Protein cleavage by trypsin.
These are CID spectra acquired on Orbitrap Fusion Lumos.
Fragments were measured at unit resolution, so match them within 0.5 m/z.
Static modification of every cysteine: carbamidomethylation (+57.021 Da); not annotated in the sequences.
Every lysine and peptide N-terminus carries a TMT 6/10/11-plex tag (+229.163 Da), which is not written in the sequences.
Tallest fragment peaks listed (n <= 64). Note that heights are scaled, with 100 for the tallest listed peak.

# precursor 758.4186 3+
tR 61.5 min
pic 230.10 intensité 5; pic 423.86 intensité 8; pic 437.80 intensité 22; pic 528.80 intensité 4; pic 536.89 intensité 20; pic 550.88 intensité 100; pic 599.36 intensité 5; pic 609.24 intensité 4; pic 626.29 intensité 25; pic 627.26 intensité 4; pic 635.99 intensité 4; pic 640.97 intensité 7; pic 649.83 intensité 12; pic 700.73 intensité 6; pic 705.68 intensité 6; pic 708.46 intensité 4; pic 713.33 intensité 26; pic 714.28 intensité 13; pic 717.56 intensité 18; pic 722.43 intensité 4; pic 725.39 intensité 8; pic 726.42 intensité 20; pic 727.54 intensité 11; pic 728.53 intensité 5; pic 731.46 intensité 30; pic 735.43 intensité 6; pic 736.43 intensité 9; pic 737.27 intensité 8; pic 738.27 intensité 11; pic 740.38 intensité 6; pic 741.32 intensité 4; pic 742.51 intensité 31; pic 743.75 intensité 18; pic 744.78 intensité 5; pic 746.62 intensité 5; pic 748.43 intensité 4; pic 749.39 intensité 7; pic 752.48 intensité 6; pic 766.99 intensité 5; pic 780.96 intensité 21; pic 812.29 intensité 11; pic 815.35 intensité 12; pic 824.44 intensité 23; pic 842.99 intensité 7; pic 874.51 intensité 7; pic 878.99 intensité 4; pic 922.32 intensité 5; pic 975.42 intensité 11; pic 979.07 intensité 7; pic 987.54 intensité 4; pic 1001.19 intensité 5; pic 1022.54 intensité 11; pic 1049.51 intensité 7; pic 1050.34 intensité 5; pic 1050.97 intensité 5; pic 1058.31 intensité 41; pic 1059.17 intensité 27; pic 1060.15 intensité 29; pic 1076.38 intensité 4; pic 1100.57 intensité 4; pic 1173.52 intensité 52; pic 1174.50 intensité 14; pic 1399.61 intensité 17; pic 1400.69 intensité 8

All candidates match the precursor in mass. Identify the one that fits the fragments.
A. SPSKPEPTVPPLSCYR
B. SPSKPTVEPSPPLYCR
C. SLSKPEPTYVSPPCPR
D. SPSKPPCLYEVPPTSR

C - SLSKPEPTYVSPPCPR.

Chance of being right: 0.99
Interpreted peaks: b4++ = 437.80; b6++ = 550.88; b7++ = 599.36; y5-NH3 = 609.24; y5 = 626.29; y5 iso1 = 627.26; b8-H2O++ = 640.97; b8++ = 649.83; y6 = 713.33; y6 iso1 = 714.28; b9-H2O++ = 722.43; b9++ = 731.46; b10++ = 780.96; y7 = 812.29; b11-H2O++ = 815.35; b11++ = 824.44; b4 = 874.51; y13++ = 878.99; y8 = 975.42; y15++ = 979.07; y9 = 1076.38; b6 = 1100.57; y10 = 1173.52; y10 iso1 = 1174.50; y12 = 1399.61; y12 iso1 = 1400.69